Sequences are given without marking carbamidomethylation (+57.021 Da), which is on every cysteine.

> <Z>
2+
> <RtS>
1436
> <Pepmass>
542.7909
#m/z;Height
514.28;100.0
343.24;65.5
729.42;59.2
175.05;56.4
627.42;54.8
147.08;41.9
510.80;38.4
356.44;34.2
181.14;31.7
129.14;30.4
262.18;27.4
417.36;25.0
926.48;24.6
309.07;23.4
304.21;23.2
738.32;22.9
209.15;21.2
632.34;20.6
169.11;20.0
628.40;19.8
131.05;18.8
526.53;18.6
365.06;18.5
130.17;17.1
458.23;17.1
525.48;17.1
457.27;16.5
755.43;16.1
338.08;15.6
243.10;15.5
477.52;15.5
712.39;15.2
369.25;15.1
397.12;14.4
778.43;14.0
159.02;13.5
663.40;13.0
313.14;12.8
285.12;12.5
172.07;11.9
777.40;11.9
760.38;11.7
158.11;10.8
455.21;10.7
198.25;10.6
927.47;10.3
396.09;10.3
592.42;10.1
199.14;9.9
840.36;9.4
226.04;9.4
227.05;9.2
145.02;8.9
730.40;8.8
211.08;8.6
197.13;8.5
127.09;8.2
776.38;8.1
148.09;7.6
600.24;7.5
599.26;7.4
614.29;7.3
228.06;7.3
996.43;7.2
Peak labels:
| m/z | ion |
|---|---|
| 147.08 | y_1 |
| 343.24 | y_3 |
| 457.27 | y_4 |
| 514.28 | y_5 |
| 627.42 | y_6 |
| 755.43 | y_7 |
| 926.48 | y_9 |
| 159.02 | b_2 |
| 458.23 | b_5 |
| 129.14 | y_1-H2O |
| 996.43 | y_10-NH3 |
| 313.14 | b_4-NH3 |
| 131.05 | a_2 |
| 600.24 | a_7 |
| 927.47 | y_9 isotope |
Top hit: ASGNQLGNPVK
Match confidence: high, 99%
Chemical formula: C45H77N15O16; Calculated monoisotopic mass: 1083.5673 Da; Precursor error: -0.0 ppm; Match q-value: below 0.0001; Source protein: Short chain dehydrogenase (MSMEG_3426, A0QXU2); Residues: 213-223; Organism: Mycolicibacterium smegmatis; Residues whose order the peaks leave open: A1-S2, G3-N4, P9-V10

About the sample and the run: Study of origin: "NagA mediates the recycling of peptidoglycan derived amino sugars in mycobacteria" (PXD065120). The analysed material came from Mycolicibacterium smegmatis. Experimental condition: material: whole cells; medium: Middlebrook 7H9; time: mid-exponential phase (OD600 0.8); genotype: nagA deletion mutant. Proteins were subjected to digestion with trypsin. Which instrument? Orbitrap Fusion. Fragment masses are of low resolution, good to about 0.5 m/z.